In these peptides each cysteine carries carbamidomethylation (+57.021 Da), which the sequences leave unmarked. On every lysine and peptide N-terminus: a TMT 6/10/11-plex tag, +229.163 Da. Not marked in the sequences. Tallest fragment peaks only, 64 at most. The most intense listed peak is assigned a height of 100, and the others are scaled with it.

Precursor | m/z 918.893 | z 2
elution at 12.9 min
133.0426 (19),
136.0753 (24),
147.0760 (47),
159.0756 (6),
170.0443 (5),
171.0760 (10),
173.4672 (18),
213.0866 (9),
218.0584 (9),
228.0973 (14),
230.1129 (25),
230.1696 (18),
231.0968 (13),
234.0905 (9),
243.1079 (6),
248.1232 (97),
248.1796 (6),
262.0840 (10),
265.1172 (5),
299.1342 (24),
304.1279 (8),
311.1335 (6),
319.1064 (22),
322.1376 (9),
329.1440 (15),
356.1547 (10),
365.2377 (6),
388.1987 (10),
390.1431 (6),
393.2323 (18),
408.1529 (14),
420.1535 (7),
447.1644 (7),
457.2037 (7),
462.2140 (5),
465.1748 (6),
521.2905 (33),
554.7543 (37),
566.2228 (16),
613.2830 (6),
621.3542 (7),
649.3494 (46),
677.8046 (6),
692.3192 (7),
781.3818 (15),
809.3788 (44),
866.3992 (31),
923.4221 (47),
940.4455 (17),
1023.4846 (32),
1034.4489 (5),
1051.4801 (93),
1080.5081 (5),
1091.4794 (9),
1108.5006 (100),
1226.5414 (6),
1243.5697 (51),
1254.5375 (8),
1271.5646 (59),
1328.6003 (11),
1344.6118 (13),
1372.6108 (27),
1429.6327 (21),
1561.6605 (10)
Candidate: YQQCGGQGYTGCTQ, probability 99%
Calculated mass: 1835.7770 Da; From protein: lytic cellulose monooxygenase (C4-dehydrogenating) (CTHT_0022130, G0S408); Location: 290-303; Precursor neutral mass: 1835.771 Da
Annotation:
y1 147.0760
y2 248.1232
y3 408.1529
y4 465.1748
y5 566.2228
b1 393.2323
b2 521.2905
b3 649.3494
b4 809.3788
b5 866.3992
b6 923.4221
b7 1051.4801
b8 1108.5006
b9 1271.5646
b10 1372.6108
b11 1429.6327
y2-H2O 230.1129
y2-NH3 231.0968
y3-H2O 390.1431
y4-H2O 447.1644
b7-NH3 1034.4489
b8-NH3 1091.4794
b9-NH3 1254.5375
a1 365.2377
a3 621.3542
a4 781.3818
a7 1023.4846
a8 1080.5081
a9 1243.5697
a10 1344.6118
internal TG 159.0756
internal CG 218.0584
internal CT-CO 234.0905
internal GGQ 243.1079
internal CT 262.0840
internal YT 265.1172
internal GYT-H2O 304.1279
internal TGC 319.1064
internal GYT 322.1376
internal TGCT 420.1535
Imm-C(cam) 133.0426
Imm-Y 136.0753
tag ion 230.1696

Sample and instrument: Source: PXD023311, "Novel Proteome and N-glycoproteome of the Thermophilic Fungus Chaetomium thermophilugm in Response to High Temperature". Sample organism: Thermochaetoides thermophila. Recorded for this sample: strain: CGMCC 3.17990; material: mycelium; medium: CCM medium; time: 3 days growth; temperature: 30, 50 and 55 °C mixed in one TMT set; fraction: 14. Proteins were cut into peptides with trypsin. Acquired on Q Exactive Plus with HCD.